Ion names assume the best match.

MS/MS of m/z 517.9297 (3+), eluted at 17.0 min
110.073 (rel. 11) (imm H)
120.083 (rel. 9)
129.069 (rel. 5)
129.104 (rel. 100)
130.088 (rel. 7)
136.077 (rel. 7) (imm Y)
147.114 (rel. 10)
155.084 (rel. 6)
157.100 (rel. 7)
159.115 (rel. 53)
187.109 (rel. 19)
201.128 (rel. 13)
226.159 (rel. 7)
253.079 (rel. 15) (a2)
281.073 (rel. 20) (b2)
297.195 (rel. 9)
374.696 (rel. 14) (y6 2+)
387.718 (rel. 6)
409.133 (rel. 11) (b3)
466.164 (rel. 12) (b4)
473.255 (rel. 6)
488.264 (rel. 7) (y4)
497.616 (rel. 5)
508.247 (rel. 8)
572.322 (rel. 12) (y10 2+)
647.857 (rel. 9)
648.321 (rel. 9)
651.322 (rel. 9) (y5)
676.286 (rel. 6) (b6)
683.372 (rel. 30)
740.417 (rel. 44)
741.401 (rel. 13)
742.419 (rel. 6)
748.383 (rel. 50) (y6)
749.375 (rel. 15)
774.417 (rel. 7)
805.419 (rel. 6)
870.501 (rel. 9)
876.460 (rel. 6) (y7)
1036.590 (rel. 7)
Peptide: C(pyrocam)HQGPIKPYQQGR (likely)

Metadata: Material from Homo sapiens was analysed. Recorded for this sample: strain: HK-2; material: cells; treatment: sodium oxalate. The sample was digested using trypsin. Instrument: Q Exactive, HCD.